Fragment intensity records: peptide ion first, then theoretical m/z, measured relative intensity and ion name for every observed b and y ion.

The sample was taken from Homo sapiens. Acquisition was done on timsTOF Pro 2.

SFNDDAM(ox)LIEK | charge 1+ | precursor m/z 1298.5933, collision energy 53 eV
649.359	49	y5
797.277	100	b7
835.423	28	y7
910.361	46	b8
950.450	49	y8
1023.445	85	b9
1152.488	39	b10

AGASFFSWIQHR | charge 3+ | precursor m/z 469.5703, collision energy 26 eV
312.178	76	y2
440.236	31	y3
487.254	100	y7++
553.320	34	y4
560.788	42	y8++
826.432	41	y6
973.500	31	y7
1120.569	57	y8

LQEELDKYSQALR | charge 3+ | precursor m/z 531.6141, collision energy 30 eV
359.240	56	y3
369.201	26	y6++
433.248	32	y7++
487.299	42	y4
500.235	29	b4
510.256	36	b8++
547.304	100	y9++
574.331	60	y5
676.346	65	y11++
728.346	19	b6
737.394	77	y6
740.376	27	y12++
865.489	4	y7
980.516	21	y8
1093.600	18	y9
1222.643	29	y10

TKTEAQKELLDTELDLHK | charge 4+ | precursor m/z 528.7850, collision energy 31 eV
284.172	64	y2
377.708	59	y6++
397.256	78	y3
428.232	21	y7++
458.740	100	b8++
485.746	68	y8++
512.283	65	y4
515.282	42	b9++
531.277	81	b5
542.288	76	y9++
625.367	57	y5
629.338	63	b11++
659.336	45	b6
727.398	28	y12++
754.409	56	y6
787.431	29	b7
855.457	56	y7
916.473	74	b8
970.484	76	y8
1196.652	34	y10

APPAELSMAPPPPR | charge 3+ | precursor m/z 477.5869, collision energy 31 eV
272.172	25	y2
337.187	16	b4
369.224	39	y3
466.230	23	b5
466.277	100	y4
563.330	29	y5
579.314	11	b6
634.367	17	y6
666.346	18	b7
680.358	18	y13++
797.386	22	b8
852.440	19	y8
868.423	7	b9
1165.603	22	y11

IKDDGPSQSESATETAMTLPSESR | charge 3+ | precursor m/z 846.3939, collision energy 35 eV
357.213	32	b3
478.226	42	y4
496.247	34	y9++
529.262	25	b5
575.278	100	y5
608.278	46	b12++
658.802	15	b13++
688.362	87	y6
697.335	37	y13++
713.346	15	b7
723.323	49	b14++
773.847	11	b15++
789.410	39	y7
809.366	33	b16++
841.405	23	b8
874.886	38	b17++
920.451	67	y8
925.410	39	b18++
928.437	21	b9
981.952	16	b19++
991.488	22	y9
1004.960	2	y19++
1057.480	7	b10
1092.535	22	y10
1144.512	16	b11
1148.498	18	y22++
1215.549	20	b12
1221.578	26	y11
1316.596	24	b13
1322.626	12	y12
1617.724	23	b16

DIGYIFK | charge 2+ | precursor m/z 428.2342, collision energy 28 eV
294.181	45	y2
407.265	54	y3
449.203	51	b4
562.287	37	b5
570.329	24	y4
627.350	100	y5

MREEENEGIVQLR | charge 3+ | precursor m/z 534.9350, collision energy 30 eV
288.203	46	y2
416.262	93	y3
515.330	59	y4
546.234	76	b4
628.414	27	y5
658.328	95	y11++
675.277	60	b5
685.436	100	y6
789.320	66	b6
814.478	49	y7
918.362	53	b7
975.384	45	b8

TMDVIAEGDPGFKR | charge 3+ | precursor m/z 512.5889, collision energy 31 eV
233.095	18	b2
254.156	19	y4++
302.682	22	y5++
303.214	7	y2
348.122	61	b3
388.706	26	y7++
447.191	21	b4
450.282	17	y3
453.227	25	y8++
488.746	30	y9++
507.304	44	y4
545.288	9	y10++
560.275	16	b5
594.822	16	y11++
604.357	100	y5
631.312	13	b6
719.383	16	y6
776.405	14	y7
905.448	30	y8
976.485	31	y9
1089.569	8	y10